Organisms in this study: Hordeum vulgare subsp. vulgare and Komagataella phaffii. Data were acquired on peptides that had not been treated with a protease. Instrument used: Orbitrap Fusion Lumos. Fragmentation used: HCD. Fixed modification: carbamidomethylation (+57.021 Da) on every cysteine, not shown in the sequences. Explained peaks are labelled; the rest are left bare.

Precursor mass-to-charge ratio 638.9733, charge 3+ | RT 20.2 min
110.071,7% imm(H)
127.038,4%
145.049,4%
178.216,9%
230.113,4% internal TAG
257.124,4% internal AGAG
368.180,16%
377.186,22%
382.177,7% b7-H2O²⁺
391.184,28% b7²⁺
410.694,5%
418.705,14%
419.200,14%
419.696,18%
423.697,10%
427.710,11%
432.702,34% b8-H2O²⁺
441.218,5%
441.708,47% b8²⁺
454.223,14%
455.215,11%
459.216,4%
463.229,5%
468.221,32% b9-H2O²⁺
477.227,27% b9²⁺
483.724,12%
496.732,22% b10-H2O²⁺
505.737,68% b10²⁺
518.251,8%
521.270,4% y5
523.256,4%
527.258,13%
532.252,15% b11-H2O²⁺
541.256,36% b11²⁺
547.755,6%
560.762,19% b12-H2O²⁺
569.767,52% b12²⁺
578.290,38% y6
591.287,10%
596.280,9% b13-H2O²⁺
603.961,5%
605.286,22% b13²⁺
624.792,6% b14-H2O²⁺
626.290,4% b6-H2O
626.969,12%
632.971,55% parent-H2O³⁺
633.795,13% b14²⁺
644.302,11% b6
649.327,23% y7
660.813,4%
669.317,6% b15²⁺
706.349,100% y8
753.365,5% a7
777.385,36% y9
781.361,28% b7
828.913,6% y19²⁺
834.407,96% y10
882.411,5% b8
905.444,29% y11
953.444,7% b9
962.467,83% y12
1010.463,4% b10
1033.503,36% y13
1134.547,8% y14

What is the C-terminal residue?
Serine, written S.

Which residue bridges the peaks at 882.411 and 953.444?
Difference 71.033, in line with alanine (A) (residue mass 71.037).

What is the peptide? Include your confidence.
EETRAGHTAGAGAGAGTRASS
Assignment confidence: 99%

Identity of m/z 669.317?
m/z 669.317, ion b15²⁺, the first 15 residues (EETRAGHTAGAGAGA), charge 2+.